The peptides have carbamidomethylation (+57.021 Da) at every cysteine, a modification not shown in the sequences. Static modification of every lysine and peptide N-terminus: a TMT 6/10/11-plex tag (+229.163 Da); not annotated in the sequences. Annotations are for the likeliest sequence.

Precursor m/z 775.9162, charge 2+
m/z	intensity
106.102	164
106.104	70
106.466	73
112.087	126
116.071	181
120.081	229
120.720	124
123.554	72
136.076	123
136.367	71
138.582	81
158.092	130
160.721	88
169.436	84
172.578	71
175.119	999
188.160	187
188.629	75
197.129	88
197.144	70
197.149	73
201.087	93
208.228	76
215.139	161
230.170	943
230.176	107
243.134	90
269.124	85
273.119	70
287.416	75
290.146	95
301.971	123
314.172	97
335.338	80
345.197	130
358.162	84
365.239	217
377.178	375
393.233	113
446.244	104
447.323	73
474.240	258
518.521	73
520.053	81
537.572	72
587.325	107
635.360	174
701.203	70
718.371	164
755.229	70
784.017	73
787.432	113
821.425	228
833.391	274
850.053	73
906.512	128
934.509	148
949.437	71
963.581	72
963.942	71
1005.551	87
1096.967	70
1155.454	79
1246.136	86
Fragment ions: R-NH3 immonium at 112.087; Y immonium at 136.076; y1-NH3 at 158.092; y1 at 175.119; whole tag at 230.170; internal LAE at 314.172; a1 at 365.239; b1 at 393.233; b3 at 635.360; y7 at 787.432; b5 at 821.425; a6 at 906.512; b6 at 934.509; b7 at 1005.551
Rank 1: YIEEGLAEIER (very high)
PTMs: only the fixed ones
Chemical formula: C66[13C]4H112N15[15N]O23
Theoretical neutral mass: 1549.8191 Da
Precursor mass error: -0.8 ppm
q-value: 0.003
Residues the ladder does not order: I2-E3, E8-E10

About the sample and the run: Sample: Drosophila melanogaster. Peptides were produced with trypsin as the protease. Fragmentation was done with HCD.